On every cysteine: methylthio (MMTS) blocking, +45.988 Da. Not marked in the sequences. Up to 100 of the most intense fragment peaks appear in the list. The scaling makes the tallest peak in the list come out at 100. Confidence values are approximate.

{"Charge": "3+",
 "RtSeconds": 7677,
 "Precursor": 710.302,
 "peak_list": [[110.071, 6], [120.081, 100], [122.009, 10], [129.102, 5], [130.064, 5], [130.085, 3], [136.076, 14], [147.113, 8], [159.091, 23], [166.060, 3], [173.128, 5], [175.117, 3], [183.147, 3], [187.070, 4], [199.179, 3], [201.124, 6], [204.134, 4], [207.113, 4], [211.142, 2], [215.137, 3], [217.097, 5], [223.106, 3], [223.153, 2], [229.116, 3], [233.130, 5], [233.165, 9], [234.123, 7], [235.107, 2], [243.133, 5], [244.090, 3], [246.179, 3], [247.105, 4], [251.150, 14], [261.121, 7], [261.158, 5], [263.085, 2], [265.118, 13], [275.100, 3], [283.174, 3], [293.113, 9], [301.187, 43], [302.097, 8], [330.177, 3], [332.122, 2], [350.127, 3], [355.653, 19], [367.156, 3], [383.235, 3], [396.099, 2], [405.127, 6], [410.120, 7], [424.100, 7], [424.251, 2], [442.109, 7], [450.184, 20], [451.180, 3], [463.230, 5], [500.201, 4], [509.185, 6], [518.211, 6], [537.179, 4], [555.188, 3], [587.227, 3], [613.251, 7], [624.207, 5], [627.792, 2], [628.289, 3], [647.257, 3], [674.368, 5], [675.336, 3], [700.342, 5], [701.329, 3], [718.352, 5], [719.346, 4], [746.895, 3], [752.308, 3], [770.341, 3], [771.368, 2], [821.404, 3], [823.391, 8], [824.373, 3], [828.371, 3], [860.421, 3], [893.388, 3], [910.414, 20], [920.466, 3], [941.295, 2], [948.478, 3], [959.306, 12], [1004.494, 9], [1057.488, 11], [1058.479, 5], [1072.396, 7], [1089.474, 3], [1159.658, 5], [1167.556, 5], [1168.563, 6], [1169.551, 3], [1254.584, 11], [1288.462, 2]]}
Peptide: EYCISSDDLFSLPYCPGK 0.99
Chemical formula: C93H137N19O30S4
Theoretical neutral mass: 2127.8662 Da
Intensity explained: 59%
Bond coverage: 12 of 17
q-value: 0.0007
From protein: Thioredoxin reductase 1, cytoplasmic (Txnrd1, O89049)
Residues: 175-192
Organism: Rattus norvegicus
Neutral mass: 2127.884 Da
Order not shown by the fragments: E1-Y2, I4-D8
Peak assignments:
147.113,y1 +K
204.134,y2 +G
301.187,y3 +P
450.184,y4 +C
613.251,y5 +Y
355.653,y6^2 +P
823.391,y7 +L
910.414,y8 +S
1057.488,y9 +F
293.113,b2 +EY
442.109,b3 +C
959.306,b8
1072.396,b9 +L
129.102,y1-H2O
130.085,y1-NH3
283.174,y3-H2O
893.388,y8-NH3
275.100,b2-H2O
424.100,b3-H2O
537.179,b4-H2O
941.295,b8-H2O
265.118,a2
173.128,int. IS-CO
183.147,int. LP-CO
201.124,int. IS
207.113,int. FS-CO
211.142,int. LP
217.097,int. FS-H2O
229.116,int. DL
233.130,int. PY-CO
233.165,int. LF-CO
235.107,int. FS
261.121,int. PY
261.158,int. LF
405.127,int. SSDD
410.120,int. PYC
120.081,F immonium
136.076,Y immonium

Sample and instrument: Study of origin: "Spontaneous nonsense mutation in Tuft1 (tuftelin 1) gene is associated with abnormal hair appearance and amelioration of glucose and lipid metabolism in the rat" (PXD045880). Species of origin: Rattus norvegicus. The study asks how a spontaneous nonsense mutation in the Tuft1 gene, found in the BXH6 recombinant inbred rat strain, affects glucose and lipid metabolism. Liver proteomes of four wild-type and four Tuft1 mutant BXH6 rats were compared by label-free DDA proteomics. Digested with trypsin. Instrument: Orbitrap Exploris 480 (fragmentation by HCD).